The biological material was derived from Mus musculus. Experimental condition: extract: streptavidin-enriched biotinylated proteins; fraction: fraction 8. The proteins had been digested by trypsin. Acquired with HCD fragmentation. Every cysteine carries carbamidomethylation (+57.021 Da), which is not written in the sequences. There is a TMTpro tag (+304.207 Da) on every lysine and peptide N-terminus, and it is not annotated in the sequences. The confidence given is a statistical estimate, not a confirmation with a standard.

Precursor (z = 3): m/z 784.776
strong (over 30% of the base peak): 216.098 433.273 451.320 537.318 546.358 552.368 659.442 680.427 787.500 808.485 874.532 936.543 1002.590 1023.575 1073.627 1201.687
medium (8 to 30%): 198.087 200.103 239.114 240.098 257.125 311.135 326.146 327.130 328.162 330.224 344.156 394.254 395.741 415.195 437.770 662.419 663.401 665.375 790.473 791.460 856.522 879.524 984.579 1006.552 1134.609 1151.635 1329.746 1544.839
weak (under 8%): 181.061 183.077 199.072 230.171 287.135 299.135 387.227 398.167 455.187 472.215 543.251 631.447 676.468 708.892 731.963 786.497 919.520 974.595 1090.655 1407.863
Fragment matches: 451.32: y1, 552.37: y2, 680.43: y3, 808.49: y4, 879.52: y5, 936.54: y6, 1023.58: y7, 1151.64: y8, 433.27: b1, 546.36: b2, 659.44: b3, 787.50: b4, 874.53: b5, 1002.59: b6, 1073.63: b7, 1201.69: b8, 1329.75: b9, 1544.84: b12, 662.42: y3-H2O, 663.40: y3-NH3, 790.47: y4-H2O, 791.46: y4-NH3, 395.74: y4-H2O 2+, 919.52: y6-NH3, 1006.55: y7-NH3, 1134.61: y8-NH3, 856.52: b5-H2O, 984.58: b6-H2O, 631.45: a3, 974.60: a6, 198.09: internal-QS-H2O, 200.10: internal-QA, 216.10: internal-QS, 257.13: internal-QQ, 287.14: internal-SQA, 326.15: internal-QSQ-H2O, 328.16: internal-QAQ, 344.16: internal-QSQ, 415.20: internal-QSQA
Ranked matches:
#1 QLLQSQAQQSGAQQTK - 0.99
Modified residues: only the fixed ones; Formula: C87[13C]14H172N26[15N]4O33; Calculated monoisotopic mass: 2351.3054 Da; Matched intensity: 83%; Cleavages seen: 15 of 15; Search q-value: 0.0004; From protein: Septin-11 (Septin11, Q8C1B7); Organism: Mus musculus; Neutral mass: 2351.306 Da; Termini: one end was not made by the enzyme